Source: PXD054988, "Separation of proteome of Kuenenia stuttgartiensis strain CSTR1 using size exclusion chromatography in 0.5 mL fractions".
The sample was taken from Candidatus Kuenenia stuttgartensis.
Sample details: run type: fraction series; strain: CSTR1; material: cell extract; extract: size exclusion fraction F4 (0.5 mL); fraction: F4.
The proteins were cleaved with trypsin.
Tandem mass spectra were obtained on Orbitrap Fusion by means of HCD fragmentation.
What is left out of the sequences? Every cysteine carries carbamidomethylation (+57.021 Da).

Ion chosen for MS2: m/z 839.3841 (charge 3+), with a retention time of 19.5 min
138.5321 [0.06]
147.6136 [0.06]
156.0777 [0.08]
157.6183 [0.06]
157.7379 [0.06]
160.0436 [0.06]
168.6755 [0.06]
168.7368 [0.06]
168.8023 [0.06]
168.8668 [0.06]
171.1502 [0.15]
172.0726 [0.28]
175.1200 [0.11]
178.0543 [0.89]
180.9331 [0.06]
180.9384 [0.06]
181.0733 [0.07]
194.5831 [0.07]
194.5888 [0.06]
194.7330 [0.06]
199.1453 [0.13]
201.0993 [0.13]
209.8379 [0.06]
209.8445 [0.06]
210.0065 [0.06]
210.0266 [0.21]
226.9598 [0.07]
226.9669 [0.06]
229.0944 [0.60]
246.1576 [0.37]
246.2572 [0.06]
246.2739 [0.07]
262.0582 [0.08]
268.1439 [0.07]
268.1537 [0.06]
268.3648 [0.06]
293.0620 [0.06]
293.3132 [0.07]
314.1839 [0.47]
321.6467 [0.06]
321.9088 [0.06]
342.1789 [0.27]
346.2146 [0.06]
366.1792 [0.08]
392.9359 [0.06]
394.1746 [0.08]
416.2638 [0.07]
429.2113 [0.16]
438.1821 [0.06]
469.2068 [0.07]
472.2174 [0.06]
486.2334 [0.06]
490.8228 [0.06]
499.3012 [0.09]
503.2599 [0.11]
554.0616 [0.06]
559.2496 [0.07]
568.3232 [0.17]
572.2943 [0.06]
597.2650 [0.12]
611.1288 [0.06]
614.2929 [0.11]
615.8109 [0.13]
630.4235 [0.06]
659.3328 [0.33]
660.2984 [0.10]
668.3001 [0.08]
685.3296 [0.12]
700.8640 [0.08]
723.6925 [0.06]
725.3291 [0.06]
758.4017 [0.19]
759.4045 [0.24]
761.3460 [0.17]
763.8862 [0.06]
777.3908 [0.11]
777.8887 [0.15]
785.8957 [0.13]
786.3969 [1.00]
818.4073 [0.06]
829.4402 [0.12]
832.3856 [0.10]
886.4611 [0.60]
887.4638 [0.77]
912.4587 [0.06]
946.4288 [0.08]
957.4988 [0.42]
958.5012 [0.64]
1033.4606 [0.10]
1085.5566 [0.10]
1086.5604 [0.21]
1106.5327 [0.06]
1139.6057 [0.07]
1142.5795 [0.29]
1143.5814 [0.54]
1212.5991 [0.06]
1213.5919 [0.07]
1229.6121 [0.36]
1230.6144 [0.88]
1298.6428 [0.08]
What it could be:
- VVFASNSSSVTSTDTSNATTSNTTH, 90%
Calculated mass: 2515.1310 Da
Precursor mass error: -0.2 ppm
Specificity: one end was not made by the enzyme
Peaks accounted for: y1 = 156.0777 | a2 = 171.1502 | b2 = 199.1453 | y6-H2O 2+ = 321.6467 | b3 = 346.2146 | y4 = 472.2174 | y5 = 559.2496 | y6 = 660.2984 | y7 = 761.3460 | y8 = 832.3856 | y9 = 946.4288 | y10 = 1033.4606